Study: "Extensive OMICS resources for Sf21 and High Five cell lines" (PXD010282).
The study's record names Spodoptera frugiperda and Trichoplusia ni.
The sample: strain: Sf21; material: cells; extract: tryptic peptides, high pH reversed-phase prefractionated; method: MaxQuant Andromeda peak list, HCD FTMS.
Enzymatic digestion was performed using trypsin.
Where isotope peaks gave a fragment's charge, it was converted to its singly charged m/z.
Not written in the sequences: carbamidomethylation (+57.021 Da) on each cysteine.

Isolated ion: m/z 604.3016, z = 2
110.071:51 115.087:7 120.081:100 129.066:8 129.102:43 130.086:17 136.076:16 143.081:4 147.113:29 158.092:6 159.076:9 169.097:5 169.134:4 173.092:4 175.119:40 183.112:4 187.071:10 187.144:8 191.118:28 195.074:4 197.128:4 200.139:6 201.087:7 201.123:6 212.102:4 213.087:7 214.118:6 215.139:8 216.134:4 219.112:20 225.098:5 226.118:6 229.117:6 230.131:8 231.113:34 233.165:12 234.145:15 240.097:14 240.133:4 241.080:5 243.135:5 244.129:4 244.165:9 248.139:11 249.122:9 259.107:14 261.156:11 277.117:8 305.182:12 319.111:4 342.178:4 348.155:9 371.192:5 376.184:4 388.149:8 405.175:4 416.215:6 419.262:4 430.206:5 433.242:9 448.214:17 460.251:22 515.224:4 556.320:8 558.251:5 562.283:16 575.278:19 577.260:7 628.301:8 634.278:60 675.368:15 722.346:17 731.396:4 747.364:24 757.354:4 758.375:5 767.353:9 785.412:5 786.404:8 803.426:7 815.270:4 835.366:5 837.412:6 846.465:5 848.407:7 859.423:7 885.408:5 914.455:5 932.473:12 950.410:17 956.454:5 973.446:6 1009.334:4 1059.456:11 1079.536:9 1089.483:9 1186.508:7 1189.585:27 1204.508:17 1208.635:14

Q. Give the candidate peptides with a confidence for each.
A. QFEQLEQASK - 99%

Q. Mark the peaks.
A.
y1 147.113
y2 234.145
y3 305.182
y4 433.242
y5 562.283
y6 675.368
y7 803.426
y8 932.473
y9 1079.536
b3 405.175
y1-18 129.102
y1-17 130.086
y2-18 216.134
y4-17 416.215
y7-18 785.412
y7-17 786.404
y8-18 914.455
b2-17 259.107
b3-17 388.149
b4-18 515.224
b6-18 757.354
b7-18 885.408
b8-18 956.454
a2 248.139
EQL internal 371.192
immonium F 120.081

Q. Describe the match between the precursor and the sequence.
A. The theoretical value, m/z 604.3013, yields a relative error of +0.5 ppm.